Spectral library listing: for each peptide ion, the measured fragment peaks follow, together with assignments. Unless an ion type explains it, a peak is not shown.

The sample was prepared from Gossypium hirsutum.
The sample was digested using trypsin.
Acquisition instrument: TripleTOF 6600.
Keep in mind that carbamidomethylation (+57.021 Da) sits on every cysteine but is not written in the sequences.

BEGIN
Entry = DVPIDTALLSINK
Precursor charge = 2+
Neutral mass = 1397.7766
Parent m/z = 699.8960
187.110   21 [a2]
215.105   6 [b2]
261.158   3 [y2]
312.157   2 [b3]
461.270   4 [y4]
574.351   3 [y5]
592.841   100 [y11(2+)]
687.445   4 [y6]
758.479   4 [y7]
825.442   2 [b8]
859.515   2 [y8]
974.548   12 [y9]
1087.631   6 [y10]
1166.675   8 [y11-H2O]
1184.682   14 [y11]
1398.771   3 [precursor]
END
Chance of being right: 0.99

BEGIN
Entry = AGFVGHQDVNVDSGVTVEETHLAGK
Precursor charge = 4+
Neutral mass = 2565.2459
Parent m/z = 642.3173
120.081   32 [imm(F)]
276.136   22 [b3]
525.306   21 [y5]
592.312   11 [y11(2+)]
626.363   20 [y6]
755.405   17 [y7]
812.365   51 [b8]
813.387   15 [y23(3+)]
832.400   13 [y24(3+)]
869.421   9 [y17-NH3(2+)]
884.455   39 [y8]
1025.471   26 [b10]
1084.549   100 [y10]
1239.555   14 [b12]
1327.702   44 [y13]
1442.705   43 [y14]
1541.777   40 [y15]
1980.928   9 [y19-NH3]
END
Chance of being right: 0.99

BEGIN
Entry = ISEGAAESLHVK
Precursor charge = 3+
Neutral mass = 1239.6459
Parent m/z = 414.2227
173.125   5 [a2]
201.125   14 [b2]
583.349   6 [y5]
712.398   4 [y6]
783.430   4 [y7]
854.458   4 [y8]
911.500   7 [y9]
1022.530   8 [y10-H2O]
1040.536   23 [y10]
1109.568   7 [y11-H2O]
1127.581   100 [y11]
END
Chance of being right: 0.99

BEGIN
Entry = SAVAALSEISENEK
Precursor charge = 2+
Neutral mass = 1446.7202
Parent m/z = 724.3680
258.141   47 [b3]
329.182   38 [b4]
372.226   22 [a5]
400.220   28 [b5]
513.303   22 [b6]
519.241   41 [y4]
586.801   12 [y11-H2O(2+)]
600.340   24 [b7]
606.268   25 [y5]
719.364   35 [y6]
729.384   13 [b8]
824.461   13 [b9-H2O]
830.405   13 [y7-H2O]
842.450   13 [b9]
848.401   26 [y7]
935.428   80 [y8]
1048.512   76 [y9]
1119.544   42 [y10]
1190.580   100 [y11]
1289.634   34 [y12]
END
Chance of being right: 0.99